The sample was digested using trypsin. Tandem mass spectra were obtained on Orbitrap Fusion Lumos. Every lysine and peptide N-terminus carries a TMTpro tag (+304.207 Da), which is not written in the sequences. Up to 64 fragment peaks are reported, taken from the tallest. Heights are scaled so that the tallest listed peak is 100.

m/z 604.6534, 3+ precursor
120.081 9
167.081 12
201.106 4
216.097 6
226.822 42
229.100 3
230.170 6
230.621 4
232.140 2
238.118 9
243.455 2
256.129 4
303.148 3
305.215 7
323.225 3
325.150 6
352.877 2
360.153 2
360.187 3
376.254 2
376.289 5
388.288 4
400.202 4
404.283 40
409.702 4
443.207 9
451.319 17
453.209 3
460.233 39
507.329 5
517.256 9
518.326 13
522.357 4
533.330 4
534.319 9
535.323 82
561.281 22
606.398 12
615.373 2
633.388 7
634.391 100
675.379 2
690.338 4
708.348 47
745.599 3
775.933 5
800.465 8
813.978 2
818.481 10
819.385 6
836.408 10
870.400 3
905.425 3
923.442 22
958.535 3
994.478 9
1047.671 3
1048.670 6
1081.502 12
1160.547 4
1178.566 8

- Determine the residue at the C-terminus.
  Arginine, written R.

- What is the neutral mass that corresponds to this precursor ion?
  A neutral mass of 1810.938 Da follows from (m/z − 1.00728) × 3.

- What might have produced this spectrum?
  {"VMVPSASQFTPMGR": "99%"}

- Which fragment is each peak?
  imm. F 120.08; internal PM-28 201.11; internal SQ 216.10; internal PM 229.10; y4^2+ 230.62; y2 232.14; internal PSA-18 238.12; internal PSA 256.13; cleaved tag 305.22; a1 376.29; b1 404.28; y7-18^2+ 409.70; y4-17 443.21; y4 460.23; a2 507.33; b2 535.32; y5 561.28; a3 606.40; b3 634.39; y6-18 690.34; y6 708.35; b5-18 800.47; b5 818.48; y7-17 819.39; y7 836.41; y8-18 905.43; y8 923.44; b7-18 958.54; y9 994.48; y10 1081.50; y11-18 1160.55; y11 1178.57

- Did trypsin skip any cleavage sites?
  There are none.

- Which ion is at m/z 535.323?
  That's b2 at m/z 535.323, in other words the first 2 residues (VM), charge 1+.

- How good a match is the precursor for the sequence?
  We calculate m/z 604.6538, so the error is -0.6 ppm.

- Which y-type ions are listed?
  y2, y4, y5, y6, y7, y8, y9, y10 and y11.